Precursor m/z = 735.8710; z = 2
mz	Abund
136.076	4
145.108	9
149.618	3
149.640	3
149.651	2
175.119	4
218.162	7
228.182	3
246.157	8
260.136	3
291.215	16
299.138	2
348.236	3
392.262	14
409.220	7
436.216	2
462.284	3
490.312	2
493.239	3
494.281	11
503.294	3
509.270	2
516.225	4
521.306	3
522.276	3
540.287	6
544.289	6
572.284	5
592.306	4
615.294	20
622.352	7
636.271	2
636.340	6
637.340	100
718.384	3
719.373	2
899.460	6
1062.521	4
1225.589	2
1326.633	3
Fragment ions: 291.22 = y1 +K[+144.1021] | 392.26 = y2 +T | 521.31 = y3 +E | 622.35 = y4 +T | 899.46 = y6 +YN | 1062.52 = y7 +Y | 1225.59 = y8 +Y | 246.16 = b1 +[+144.1021]-T | 409.22 = b2 +Y | 572.28 = b3 +Y | 503.29 = y3-H2O | 718.38 = y5-H2O | 719.37 = y5-NH3 | 218.16 = a1 | 544.29 = a3 | 136.08 = imm. Y | 145.11 = cleaved tag
Shortlist:
* [+144.1021]-TYYYNTETK[+144.1021] (prob. 99%)
PTMs: an iTRAQ 4-plex tag on the N-terminus and an iTRAQ 4-plex tag on K9
Formula: C62[13C]6H99N13[15N]2O21
Error: -0.5 ppm
Intensity explained: 35%
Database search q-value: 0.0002
Protein's organism: Mus musculus
Precursor neutral mass: 1469.727 Da
Residues the ladder does not order: Y4-N5

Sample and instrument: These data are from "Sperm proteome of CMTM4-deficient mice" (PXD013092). The sample was obtained from Mus musculus. Experimental condition: material: sperm; itraq mix: Cmtm4 knockout and wild type. The digest was prepared with trypsin. Data acquired on Q Exactive.